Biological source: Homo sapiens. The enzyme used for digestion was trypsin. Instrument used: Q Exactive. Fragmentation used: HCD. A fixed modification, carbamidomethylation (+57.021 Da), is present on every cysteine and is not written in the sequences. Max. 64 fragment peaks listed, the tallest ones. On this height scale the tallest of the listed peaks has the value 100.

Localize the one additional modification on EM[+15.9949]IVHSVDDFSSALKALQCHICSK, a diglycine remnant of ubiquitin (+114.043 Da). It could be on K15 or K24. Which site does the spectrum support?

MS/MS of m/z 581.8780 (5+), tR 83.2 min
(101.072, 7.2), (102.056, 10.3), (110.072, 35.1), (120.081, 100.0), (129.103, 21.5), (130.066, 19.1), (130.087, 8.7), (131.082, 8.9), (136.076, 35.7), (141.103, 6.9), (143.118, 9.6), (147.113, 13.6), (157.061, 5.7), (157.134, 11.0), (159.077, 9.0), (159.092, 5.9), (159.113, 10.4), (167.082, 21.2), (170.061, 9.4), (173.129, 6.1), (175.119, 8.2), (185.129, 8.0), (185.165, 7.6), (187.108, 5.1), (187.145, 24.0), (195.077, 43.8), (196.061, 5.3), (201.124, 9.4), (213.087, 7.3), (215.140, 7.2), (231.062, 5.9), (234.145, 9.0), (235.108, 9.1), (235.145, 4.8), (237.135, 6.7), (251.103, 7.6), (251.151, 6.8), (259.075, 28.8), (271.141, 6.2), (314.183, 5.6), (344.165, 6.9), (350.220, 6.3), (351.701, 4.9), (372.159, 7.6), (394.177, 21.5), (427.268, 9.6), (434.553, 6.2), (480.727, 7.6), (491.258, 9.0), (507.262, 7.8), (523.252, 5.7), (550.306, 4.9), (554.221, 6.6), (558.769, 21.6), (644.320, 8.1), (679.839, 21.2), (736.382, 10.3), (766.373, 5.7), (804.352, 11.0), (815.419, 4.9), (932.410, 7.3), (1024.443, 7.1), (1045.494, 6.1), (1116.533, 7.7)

ion(s): y1 at 147.113, y3 at 394.177 and y9++ at 558.769 | fits: K15 | does not fit: K24. With the modification at K15, the peptide reads EM[+15.9949]IVHSVDDFSSALK[+114.0429]ALQCHICSK.

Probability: 99%
Labelled peaks: 101.072: Q immonium, 102.056: a1, 110.072: H immonium, 120.081: F immonium, 129.103: y1-H2O, 130.087: y1-NH3, 131.082: internal SA-CO, 147.113: y1, 157.134: internal AL-CO, 159.077: internal SA, 159.113: internal SV-CO, 185.129: internal AL, 187.108: internal SV, 213.087: b2-CH4SO, 231.062: internal DD, 234.145: y2, 235.108: internal FS, 237.135: internal VH, 251.151: internal HI, 259.075: b2-H2O, 314.183: internal K[+114.0429]A, 350.220: internal IVH, 372.159: b3-H2O, 394.177: y3, 427.268: internal ALK[+114.0429], 491.258: y11+++, 507.262: y4, 523.252: y8++, 558.769: y9++, 644.320: y5, 679.839: y10++, 736.382: y11++, 804.352: y6, 815.419: y13++, 932.410: y7, 1024.443: b9-H2O, 1045.494: y8, 1116.533: y9